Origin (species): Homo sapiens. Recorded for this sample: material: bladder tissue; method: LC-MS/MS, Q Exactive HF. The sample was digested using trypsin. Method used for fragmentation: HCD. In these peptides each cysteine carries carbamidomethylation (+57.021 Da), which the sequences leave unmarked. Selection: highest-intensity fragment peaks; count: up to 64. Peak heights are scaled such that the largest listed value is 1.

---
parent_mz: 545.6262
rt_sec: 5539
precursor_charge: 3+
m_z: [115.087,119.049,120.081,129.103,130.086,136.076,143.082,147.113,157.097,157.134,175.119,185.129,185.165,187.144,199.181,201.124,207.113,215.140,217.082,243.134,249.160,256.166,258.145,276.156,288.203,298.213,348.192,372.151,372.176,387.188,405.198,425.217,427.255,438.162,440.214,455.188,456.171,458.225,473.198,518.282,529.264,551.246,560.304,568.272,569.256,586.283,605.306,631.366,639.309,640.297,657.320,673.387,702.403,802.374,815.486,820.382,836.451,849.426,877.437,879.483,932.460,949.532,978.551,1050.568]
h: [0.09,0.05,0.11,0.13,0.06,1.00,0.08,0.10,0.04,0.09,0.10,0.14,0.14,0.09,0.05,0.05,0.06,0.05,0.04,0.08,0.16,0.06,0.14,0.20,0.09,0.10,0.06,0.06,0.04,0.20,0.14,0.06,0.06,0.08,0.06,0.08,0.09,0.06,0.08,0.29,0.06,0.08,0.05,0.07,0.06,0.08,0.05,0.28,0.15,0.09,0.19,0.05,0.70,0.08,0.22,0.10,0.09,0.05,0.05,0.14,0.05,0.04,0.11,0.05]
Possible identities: {"QGADTLAYIALLEEK": 0.99}
Formula: C73H119N17O25
Error: +0.3 ppm
Cleavages seen: 11 of 14
Species: Homo sapiens
Precursor neutral mass: 1633.857 Da
Stretches of unproven order: Q1-D4
Explained peaks:
Y immonium 136.076
y6+ 702.403
y4+ 518.282
y5+ 631.366
y7+ 815.486
y3-H2O+ 387.188
y2+ 276.156
b7+ 657.320
b7-H2O+ 639.309
internal-LA 185.129
y2-H2O+ 258.145
y3+ 405.198
y1-H2O+ 129.103
y8+ 978.551
b8+ 820.382
internal-IAL 298.213
y1+ 147.113
internal-TL-CO 187.144
internal-LA-CO 157.134
b5-NH3+ 456.171
b7-NH3+ 640.297
b8-H2O+ 802.374
internal-LE 243.134
b5+ 473.198
b6+ 586.283
b5-H2O+ 455.188
b6-H2O+ 568.272
b4+ 372.151
internal-LAY 348.192
y1-NH3+ 130.086
b6-NH3+ 569.256
internal-ALLE 427.255
internal-TL 215.140
internal-LEE 372.176
internal-DT 217.082